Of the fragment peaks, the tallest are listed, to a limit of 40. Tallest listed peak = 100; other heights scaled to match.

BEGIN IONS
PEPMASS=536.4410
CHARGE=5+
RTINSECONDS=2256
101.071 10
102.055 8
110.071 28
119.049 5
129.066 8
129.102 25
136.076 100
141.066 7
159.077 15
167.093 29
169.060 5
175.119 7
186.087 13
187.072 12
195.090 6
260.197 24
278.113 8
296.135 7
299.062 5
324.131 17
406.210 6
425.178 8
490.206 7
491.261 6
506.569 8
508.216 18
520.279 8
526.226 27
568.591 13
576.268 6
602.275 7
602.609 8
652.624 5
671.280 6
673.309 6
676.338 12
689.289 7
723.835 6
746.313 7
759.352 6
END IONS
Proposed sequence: [Carbamidomethyl]-HETTYGQTGEATGHGHSGHGQSTQR
Confidence in the match: fair
Close rivals: H[Carbamidomethyl]ETTYGQTGEATGHGHSGHGQSTQR - speculative
Measured neutral mass: 2677.169 Da
Peak labels (best match): 101.071 Imm-Q, 102.055 Imm-E, 110.071 Imm-H, 136.076 Imm-Y, 141.066 internal TG-18, 159.077 internal TG, 167.093 a1, 169.060 internal GE-18, 175.119 y1, 186.087 internal GQ, 187.072 internal GE, 195.090 b1, 296.135 a2, 324.131 b2, 425.178 b3, 491.261 y4, 506.569 y15^3, 508.216 b4-18, 526.226 b4, 568.591 y17^3, 576.268 y11^2, 602.275 y18^3, 602.609 y18^3+i, 671.280 b5-18, 673.309 y13^2, 676.338 y6, 689.289 b5, 723.835 y14^2, 746.313 b6, 759.352 y15^2

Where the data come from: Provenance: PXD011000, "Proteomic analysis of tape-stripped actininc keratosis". The sample is from Homo sapiens. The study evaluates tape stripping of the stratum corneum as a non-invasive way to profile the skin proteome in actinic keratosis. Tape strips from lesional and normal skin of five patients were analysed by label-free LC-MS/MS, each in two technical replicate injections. Experimental condition: material: skin stratum corneum (tape strip); clinical group: normal skin. Proteolysis was carried out with trypsin. Spectra from Q Exactive, fragmentation method HCD.